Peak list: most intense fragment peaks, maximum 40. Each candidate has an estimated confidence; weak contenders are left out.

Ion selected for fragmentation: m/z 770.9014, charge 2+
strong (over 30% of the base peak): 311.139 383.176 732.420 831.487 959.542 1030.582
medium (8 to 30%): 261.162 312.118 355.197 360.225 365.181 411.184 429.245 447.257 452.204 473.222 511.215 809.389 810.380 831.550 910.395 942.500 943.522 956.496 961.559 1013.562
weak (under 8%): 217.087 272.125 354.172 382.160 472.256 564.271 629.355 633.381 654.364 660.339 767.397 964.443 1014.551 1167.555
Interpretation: (pyro)-QQAAEAQVTALSVGGK (fairly high, 90%)
Chemical formula: C65H109N19O24
Theoretical neutral mass: 1539.7893 Da
Error: -0.7 ppm
Explained intensity: 58%
Backbone bonds with an ion: 7 of 15
Protein match: Protein FixA (fixA, P60567)
Species: Escherichia coli
Measured neutral mass: 1539.788 Da
Annotated peaks:
mz,ion
360.225,y4
447.257,y5 +S
732.420,y8 +TAL
831.487,y9 +V
959.542,y10 +Q
1030.582,y11 +A
311.139,b3 +(pyro)-QQA
511.215,b5 +AE
809.389,b8 +AQV
429.245,y5-18
1013.562,y11-17
964.443,b10-17
272.125,internal AAE

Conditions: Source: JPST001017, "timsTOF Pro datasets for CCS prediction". Origin (species): Escherichia coli. Conditions of this sample: run type: fraction series; extract: tryptic digest, SCX StageTip fractionation; fraction: SCX fraction 2. Peptides were produced with trypsin as the protease. Instrument for these spectra: timsTOF Pro.